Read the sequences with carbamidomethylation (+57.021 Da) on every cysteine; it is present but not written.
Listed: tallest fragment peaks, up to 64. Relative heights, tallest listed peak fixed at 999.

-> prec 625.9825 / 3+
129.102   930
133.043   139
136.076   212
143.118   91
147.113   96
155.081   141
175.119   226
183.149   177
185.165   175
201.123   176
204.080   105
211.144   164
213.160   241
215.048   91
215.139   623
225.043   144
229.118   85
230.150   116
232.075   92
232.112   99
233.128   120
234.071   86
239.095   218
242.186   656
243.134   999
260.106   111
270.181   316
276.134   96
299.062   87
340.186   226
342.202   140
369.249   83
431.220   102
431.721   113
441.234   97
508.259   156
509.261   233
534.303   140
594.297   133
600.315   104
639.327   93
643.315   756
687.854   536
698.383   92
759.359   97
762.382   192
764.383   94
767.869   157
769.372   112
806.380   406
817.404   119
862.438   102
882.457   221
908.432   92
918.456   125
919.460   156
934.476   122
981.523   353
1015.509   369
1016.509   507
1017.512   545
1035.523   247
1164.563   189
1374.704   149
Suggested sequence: IEVCPLETKYPQGGER - confident
Modifications: only the fixed ones | Precursor mass error: +3.2 ppm | Matched intensity: 51% | Cleavages seen: 10 of 15 | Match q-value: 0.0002 | Protein match: Ion-translocating oxidoreductase complex subunit C (rnfC, C7GDH5) | Protein positions: 224-239 | Taxon: Roseburia intestinalis | Neutral mass: 1874.926 Da
Fragment ions:
y1	175.119
y6	643.315
y7	806.380
y8	934.476
y9	1035.523
y10	1164.563
y11²⁺	639.327
y12	1374.704
y12²⁺	687.854
y13²⁺	767.869
y14²⁺	817.404
b2	243.134
b3	342.202
y9-H2O	1017.512
y9-H2O²⁺	509.261
y13-NH3²⁺	759.359
a2	215.139
internal-PL-CO	183.149
internal-EV-CO	201.123
internal-PL	211.144
internal-EV	229.118
internal-TK	230.150
internal-VC-CO	232.112
internal-VC	260.106
internal-PLE	340.186
internal-PLET	441.234
immonium C(cam)	133.043
immonium Y	136.076

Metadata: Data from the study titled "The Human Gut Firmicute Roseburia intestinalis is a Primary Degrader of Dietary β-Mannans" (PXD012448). Species of origin: Roseburia intestinalis L1-82. The sample: strain: L1-82; genome: PRJNA30005; medium: YCFA with 0.5% acetylated galactoglucomannan; time: mid-exponential phase. The proteins had been digested by trypsin. Spectra were recorded on Q Exactive using HCD fragmentation.